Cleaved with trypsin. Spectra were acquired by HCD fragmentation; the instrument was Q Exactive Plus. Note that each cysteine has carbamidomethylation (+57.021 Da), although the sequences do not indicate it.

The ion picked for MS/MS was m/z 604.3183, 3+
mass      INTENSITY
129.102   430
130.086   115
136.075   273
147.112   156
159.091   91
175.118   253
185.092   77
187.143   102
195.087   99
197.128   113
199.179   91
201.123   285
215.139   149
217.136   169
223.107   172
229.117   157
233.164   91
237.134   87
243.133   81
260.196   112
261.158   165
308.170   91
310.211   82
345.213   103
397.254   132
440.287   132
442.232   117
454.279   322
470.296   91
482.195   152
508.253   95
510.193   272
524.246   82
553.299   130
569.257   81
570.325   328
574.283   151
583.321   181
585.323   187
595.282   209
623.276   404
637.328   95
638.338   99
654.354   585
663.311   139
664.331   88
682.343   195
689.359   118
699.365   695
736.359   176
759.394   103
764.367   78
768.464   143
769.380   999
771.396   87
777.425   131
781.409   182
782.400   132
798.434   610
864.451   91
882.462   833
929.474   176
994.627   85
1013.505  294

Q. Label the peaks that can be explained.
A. 147.112 y(1) +K, 260.196 y(2) +I, 397.254 y(3) +H, 454.279 y(4) +G, 583.321 y(5) +E, 654.354 y(6) +A, 769.380 y(7) +D, 882.462 y(8) +L, 1013.505 y(9) +M, 229.117 b(2) +DL, 470.296 b(4) +KL, 585.323 b(5) +D, 699.365 b(6) +N, 798.434 b(7) +V, 929.474 b(8) +M, 129.102 y(1)-H2O, 130.086 y(1)-NH3, 637.328 y(6)-NH3, 864.451 y(8)-H2O, 682.343 b(6)-NH3, 781.409 b(7)-NH3, 201.123 a(2), 195.087 int GH, 308.170 int GHI

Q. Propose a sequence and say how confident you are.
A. DLKLDNVMLDAEGHIK (near certain)

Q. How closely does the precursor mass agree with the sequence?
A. The computed m/z is 604.3171; the error is therefore +2.0 ppm.

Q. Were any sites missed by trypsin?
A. It contains 1, located after K3.

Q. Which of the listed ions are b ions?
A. b2, b4, b5, b6, b7 and b8.